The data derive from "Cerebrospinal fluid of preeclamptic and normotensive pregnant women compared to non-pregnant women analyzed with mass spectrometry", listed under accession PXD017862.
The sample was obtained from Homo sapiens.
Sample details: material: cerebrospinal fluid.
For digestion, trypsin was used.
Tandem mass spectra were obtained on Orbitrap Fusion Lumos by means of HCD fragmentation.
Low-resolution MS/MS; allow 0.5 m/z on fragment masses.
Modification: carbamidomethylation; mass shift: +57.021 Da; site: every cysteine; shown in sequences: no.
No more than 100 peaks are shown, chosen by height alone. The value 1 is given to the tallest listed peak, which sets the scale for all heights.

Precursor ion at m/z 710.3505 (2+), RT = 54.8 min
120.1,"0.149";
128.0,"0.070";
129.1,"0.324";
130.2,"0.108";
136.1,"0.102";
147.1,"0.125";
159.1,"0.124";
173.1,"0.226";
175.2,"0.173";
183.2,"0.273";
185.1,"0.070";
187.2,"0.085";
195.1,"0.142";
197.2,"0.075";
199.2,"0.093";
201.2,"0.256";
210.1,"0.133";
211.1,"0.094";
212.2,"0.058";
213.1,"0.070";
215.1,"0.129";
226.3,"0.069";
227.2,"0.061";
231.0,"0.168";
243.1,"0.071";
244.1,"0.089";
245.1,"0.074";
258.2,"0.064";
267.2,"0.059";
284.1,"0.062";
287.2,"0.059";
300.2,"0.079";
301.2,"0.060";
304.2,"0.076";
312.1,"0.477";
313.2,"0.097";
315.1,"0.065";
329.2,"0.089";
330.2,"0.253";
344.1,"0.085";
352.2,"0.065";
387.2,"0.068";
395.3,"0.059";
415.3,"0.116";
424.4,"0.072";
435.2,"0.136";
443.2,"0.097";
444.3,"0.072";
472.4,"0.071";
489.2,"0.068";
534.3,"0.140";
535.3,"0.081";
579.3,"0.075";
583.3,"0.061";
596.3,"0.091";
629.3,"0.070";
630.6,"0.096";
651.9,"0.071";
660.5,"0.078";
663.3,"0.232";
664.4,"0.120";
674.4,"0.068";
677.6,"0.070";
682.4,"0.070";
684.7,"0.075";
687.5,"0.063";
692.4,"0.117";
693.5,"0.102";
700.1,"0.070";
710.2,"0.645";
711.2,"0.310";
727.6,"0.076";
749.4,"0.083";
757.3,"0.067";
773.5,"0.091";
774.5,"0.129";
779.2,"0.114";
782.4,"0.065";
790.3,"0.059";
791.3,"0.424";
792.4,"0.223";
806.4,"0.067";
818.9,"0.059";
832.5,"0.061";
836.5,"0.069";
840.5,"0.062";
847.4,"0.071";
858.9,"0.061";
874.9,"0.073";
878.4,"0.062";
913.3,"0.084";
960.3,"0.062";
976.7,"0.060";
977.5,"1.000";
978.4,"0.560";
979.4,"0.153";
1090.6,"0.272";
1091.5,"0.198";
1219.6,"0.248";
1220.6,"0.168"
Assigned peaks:
y1: 175.2
y2: 304.2
y7: 977.5
y8: 1090.6
y9: 1219.6
b2: 201.2
b3: 330.2
b4: 443.2
b7: 840.5
y2-NH3: 287.2
b2-H2O: 183.2
b3-H2O: 312.1
a2: 173.1
a4: 415.3
Y immonium: 136.1
y7 M+1: 978.4
y8 M+1: 1091.5
y9 M+1: 1220.6
Match: EAEIM[Oxidation]LHYIER
Est. probability: 98%
Mass error: +0.0 ppm
Bonds covered: 6 of 10
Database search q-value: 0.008
Protein match: Clathrin heavy chain linker domain-containing protein 1 (CLHC1, Q8NHS4)
Location: 290-300
Observed mass: 1418.686 Da
Order not shown by the fragments: E1-A2, M5-H7, Y8-I9